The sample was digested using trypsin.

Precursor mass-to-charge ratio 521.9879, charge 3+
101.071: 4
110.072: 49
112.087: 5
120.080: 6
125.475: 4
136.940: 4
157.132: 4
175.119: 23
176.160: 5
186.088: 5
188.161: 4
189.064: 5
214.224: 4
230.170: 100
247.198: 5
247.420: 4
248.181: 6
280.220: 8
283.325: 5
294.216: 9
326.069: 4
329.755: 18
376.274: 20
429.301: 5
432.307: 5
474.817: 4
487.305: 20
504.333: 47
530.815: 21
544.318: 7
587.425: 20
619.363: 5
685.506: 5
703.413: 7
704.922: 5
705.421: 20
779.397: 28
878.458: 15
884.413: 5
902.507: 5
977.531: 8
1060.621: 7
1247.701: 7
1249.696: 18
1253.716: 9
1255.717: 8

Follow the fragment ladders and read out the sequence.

With m/z 521.9879 and charge 3+, the precursor has a neutral mass of 1562.942 Da.

y ladder, read from the C-terminal end, beginning with water plus a proton (19.018):
y1 376.274: +357.256 = K(+229.16)
y2 504.333: +128.059 = Q
y3 619.363: +115.030 = D
y4 779.397: +160.034 = C(+57.02)
y5 878.458: +99.061 = V
y6 977.531: +99.073 = V
Remainder from the last y ion to MH+: 586.42 = K(+229.16) with the terminal +229.16

Stepping through the b ions from the N-terminus, beginning from a proton (1.007):
b1 587.425: +586.418 = K(+229.16) with the terminal +229.16
b? 1060.621: +473.196 = an unassigned stretch
Difference between MH+ less water and the last b ion: 485.32 = a gap (could be K(+229.16) + Q, in either order)

Peptide matched to the spectrum: (tmt)-K(tmt)VVC(cam)DQK(tmt), computed mass 1562.942 Da.

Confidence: 99%
Peak assignments: Q immonium = 101.071 | whole tag = 230.170 | b1^2 = 294.216 | y1 = 376.274 | y2-NH3 = 487.305 | y2 = 504.333 | b5^2 = 530.815 | b1 = 587.425 | y3 = 619.363 | y4 = 779.397 | y5 = 878.458 | y6 = 977.531 | b5 = 1060.621